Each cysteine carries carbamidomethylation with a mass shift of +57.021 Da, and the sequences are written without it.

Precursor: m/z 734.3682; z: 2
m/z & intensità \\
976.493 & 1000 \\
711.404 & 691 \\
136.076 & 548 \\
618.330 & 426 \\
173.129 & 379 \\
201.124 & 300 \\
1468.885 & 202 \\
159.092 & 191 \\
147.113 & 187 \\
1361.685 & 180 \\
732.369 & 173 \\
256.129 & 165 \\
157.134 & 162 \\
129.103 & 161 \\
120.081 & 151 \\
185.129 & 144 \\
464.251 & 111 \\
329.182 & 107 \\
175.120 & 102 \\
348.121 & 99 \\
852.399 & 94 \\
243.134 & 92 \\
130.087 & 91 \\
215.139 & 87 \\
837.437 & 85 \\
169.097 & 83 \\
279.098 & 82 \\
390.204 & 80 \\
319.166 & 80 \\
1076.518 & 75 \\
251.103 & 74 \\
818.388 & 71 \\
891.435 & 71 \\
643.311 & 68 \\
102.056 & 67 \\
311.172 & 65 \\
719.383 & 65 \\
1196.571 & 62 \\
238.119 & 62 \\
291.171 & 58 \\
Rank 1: SLAGYPFNPCLTK - 99%
Modified residues: only the fixed ones
Elemental formula: C67H102N16O19S
Explained intensity: 58%
Cleavages seen: 7 of 12
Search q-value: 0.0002
Precursor neutral mass: 1466.722 Da
Residues the ladder does not order: S1-L2, P6-F7, P9-T12
Annotation: 976.493 [y8] | 136.076 [immonium Y] | 618.330 [y5] | 173.129 [a2] | 201.124 [b2] | 147.113 [y1] | 732.369 [y6] | 157.134 [int. LA-CO] | 129.103 [y1-H2O] | 120.081 [immonium F] | 185.129 [int. LA] | 329.182 [b4] | 130.087 [y1-NH3] | 215.139 [int. LT] | 311.172 [b4-H2O] | 1196.571 [y10]

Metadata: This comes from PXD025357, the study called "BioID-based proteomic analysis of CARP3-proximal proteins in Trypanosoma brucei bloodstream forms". Organism: Trypanosoma brucei. Recorded for this sample: material: cells; time: bloodstream form. The protein sample was treated with trypsin for digestion. What were the spectra measured on? Q Exactive. These are deconvoluted peaks, so an ion of higher charge, the precursor included, can appear at its 1+ m/z.